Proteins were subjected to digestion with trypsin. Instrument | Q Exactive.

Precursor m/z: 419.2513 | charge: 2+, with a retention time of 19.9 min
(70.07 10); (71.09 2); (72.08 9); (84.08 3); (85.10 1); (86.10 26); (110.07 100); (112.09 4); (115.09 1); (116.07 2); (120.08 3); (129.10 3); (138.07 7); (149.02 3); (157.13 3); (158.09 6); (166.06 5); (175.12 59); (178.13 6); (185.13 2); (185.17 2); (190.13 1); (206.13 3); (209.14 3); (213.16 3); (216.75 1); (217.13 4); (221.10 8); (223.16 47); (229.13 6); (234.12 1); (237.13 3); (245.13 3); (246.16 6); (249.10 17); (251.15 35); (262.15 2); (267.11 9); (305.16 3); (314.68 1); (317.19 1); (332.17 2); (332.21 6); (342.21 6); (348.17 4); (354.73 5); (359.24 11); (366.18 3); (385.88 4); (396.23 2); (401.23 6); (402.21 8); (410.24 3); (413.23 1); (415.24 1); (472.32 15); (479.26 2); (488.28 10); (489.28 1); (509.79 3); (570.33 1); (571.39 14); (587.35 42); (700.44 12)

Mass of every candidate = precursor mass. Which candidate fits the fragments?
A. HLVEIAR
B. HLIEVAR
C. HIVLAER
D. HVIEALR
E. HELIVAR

Choice A (HLVEIAR).

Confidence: confident, 98%
Annotation: 175.12 [y1], 246.16 [y2], 359.24 [y3], 488.28 [y4], 587.35 [y5], 700.44 [y6], 251.15 [b2], 479.26 [b4], 158.09 [y1-17], 229.13 [y2-17], 342.21 [y3-17], 570.33 [y5-17], 332.21 [b3-18], 223.16 [a2], 410.24 [prec-18^2], 157.13 [IA-28 internal], 185.13 [IA internal], 185.17 [LV-28 internal], 213.16 [LV internal], 72.08 [imm(V)], 86.10 [imm(L/I)], 110.07 [imm(H)], 112.09 [imm(R-17)]